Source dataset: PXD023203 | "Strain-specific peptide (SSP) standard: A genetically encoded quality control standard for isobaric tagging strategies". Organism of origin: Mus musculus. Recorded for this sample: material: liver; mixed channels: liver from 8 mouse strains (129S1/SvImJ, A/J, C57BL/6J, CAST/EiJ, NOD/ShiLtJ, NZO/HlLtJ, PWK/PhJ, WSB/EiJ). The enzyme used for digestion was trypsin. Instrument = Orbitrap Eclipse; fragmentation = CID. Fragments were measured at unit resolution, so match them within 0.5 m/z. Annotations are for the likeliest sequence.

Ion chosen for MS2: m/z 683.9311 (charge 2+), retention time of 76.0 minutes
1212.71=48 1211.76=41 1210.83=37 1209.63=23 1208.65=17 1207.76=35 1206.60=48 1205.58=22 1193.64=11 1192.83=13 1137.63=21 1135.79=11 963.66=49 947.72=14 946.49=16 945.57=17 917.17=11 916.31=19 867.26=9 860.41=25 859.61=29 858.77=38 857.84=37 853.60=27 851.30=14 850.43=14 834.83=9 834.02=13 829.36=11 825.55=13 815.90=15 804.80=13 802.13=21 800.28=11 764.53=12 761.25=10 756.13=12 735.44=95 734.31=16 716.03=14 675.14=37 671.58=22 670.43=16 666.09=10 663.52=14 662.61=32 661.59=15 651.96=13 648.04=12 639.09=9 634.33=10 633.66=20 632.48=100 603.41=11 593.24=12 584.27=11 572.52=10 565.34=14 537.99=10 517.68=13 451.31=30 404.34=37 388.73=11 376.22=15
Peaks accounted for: 451.31 is y1 +K(tmtpro), 565.34 is y2 +N, 735.44 is y4 +GL, 850.43 is y5 +D, 963.66 is y6 +L, 404.34 is b1 +(tmtpro)-V, 632.48 is b3 +LD, 945.57 is y6-H2O, 376.22 is a1, 675.14 is parent-H2O 2+, 633.66 is b3 iso1
Peptide: (tmtpro)-VLDGLNK(tmtpro) (85%)
Modified residues: a TMTpro tag on the N-terminus and a TMTpro tag on K7
Molecular formula: C49[13C]14H109N11[15N]4O17
Error: -0.0 ppm
Protein match: Akr1c20 protein (Akr1c20, Q8VC77)
Location: 295-301
Species: Mus musculus
Observed mass: 1365.848 Da
Order not fixed by the main ion series: G4-L5